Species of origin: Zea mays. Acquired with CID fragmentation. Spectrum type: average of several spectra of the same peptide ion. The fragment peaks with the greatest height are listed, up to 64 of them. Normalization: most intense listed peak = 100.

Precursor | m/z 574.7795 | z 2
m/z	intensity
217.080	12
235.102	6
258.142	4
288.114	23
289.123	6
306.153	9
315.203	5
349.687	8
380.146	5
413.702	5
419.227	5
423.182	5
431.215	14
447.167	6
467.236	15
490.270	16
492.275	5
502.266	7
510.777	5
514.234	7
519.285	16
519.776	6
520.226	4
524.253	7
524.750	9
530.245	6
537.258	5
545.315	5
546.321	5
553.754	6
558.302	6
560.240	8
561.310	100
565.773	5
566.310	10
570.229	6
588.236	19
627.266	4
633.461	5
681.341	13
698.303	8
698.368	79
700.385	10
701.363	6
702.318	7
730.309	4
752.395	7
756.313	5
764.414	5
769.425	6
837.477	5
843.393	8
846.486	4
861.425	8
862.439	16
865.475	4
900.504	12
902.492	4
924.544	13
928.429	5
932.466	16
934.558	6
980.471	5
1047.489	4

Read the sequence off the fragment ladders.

The precursor ion at m/z 574.7795 carries charge 2+, so its neutral mass is 1147.544 Da.

y series, read from the C-terminus, starting from water plus a proton (19.018):
y2 306.153: +287.135 = a gap that may be M + R, or T + W (this step gives no order)
y3 419.227: +113.074 = L/I
y4 490.270: +71.043 = A
y5 561.310: +71.040 = A
y6 698.368: +137.058 = H
y7 861.425: +163.057 = Y
y8 932.466: +71.041 = A
y9 1047.489: +115.023 = D
Spacing between the final y ion and MH+: 101.06 = T

The b-ion series, read from the N-terminus, with a start of 1.007 (one proton):
b2 217.080: +216.073 = a gap that may be D + T, or E + S (this step gives no order)
b3 288.114: +71.034 = A
b5 588.236: +300.122 = a gap that may be H + Y, or N + W (this step gives no order)
b7 730.309: +142.073 = a mass that would fit A + A
b8 843.393: +113.084 = L/I
Taking water and the last b ion from MH+ leaves 287.15 = a gap that may be M + R (this step gives no order)

So far the sequence reads TDAYHAAL{287.135}, with masses in place of the unread parts. Each L may be isoleucine.

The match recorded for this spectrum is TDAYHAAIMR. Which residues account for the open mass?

MR accounts for the 287.135 gap (calc. 287.142).
Total: 1147.544 Da calculated, 1147.544 Da from the precursor.

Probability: 99%
Fragment annotation: b2 = 217.080 | internal-AY = 235.102 | b3 = 288.114 | y2-NH3 = 289.123 | y2 = 306.153 | y6++ = 349.687 | y3 = 419.227 | y7++ = 431.215 | y4 = 490.270 | y9++ = 524.253 | a5 = 560.240 | y5 = 561.310 | parent-H2O++ = 565.773 | b5-H2O = 570.229 | b5 = 588.236 | y6-NH3 = 681.341 | y6 = 698.368 | a7 = 702.318 | b7 = 730.309 | b8 = 843.393 | y7 = 861.425 | y8 = 932.466 | y9 = 1047.489